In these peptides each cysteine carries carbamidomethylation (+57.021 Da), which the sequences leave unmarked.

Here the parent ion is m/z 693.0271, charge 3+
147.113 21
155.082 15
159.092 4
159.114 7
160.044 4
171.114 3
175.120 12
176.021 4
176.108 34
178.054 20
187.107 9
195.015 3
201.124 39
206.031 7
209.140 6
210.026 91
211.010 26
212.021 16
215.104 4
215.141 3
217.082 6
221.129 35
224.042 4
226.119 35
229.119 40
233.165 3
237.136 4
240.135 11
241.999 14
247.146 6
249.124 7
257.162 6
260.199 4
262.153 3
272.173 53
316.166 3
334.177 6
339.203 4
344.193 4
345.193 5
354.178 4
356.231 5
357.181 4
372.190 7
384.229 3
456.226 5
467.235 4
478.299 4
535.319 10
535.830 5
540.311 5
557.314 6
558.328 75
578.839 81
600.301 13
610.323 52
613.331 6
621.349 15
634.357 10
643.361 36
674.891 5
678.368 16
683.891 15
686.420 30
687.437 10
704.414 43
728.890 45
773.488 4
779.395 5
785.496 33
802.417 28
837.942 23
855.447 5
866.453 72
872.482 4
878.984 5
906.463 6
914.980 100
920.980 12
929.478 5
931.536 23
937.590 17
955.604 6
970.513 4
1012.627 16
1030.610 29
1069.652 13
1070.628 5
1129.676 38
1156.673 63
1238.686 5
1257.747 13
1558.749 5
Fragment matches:
m/z 175.120: y(1) +R
m/z 272.173: y(2) +P
m/z 557.314: y(4) +RE
m/z 872.482: y(7) +PAF
m/z 621.349: y(10)++ +QIQ
m/z 678.368: y(11)++ +N
m/z 728.890: y(12)++ +T
m/z 802.417: y(13)++ +F
m/z 837.942: y(14)++ +A
m/z 866.453: y(15)++ +G
m/z 914.980: y(16)++ +P
m/z 610.323: y(16)+++
m/z 249.124: b(2) +FT
m/z 855.447: y(7)-NH3
m/z 906.463: y(16)-NH3++
m/z 456.226: b(5)-H2O
m/z 221.129: a(2)
m/z 226.119: internal PGA
m/z 316.166: internal PAF
m/z 339.203: internal IQP
Potential peptides:
* FTPGAFTNQIQPAFREPR | 99%
Mods: none
Molecular formula: C95H141N27O26
Calculated mass: 2076.0541 Da
Precursor mass error: +2.6 ppm
Explained intensity: 32%
Bonds covered: 11 of 17
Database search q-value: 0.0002
Precursor neutral mass: 2076.059 Da

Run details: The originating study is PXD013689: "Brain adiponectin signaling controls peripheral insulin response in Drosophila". The sample was taken from Drosophila melanogaster. Co-immunoprecipitation mass spectrometry was used to find endogenous interactors of the Drosophila adiponectin receptor (AdipoR). Myc-tagged AdipoR was pulled down with anti-Myc beads from larvae that express it ubiquitously. Wild-type larvae and larvae expressing an unrelated Myc-tagged seven-pass membrane protein (Smo-myc) served as negative controls, and co-expression with human adiponectin served as a positive control, each in triplicate. Experimental condition: material: whole larvae lysate; extract: anti-Myc immunoprecipitation. Enzyme used for proteolysis: trypsin. The data come from Q Exactive.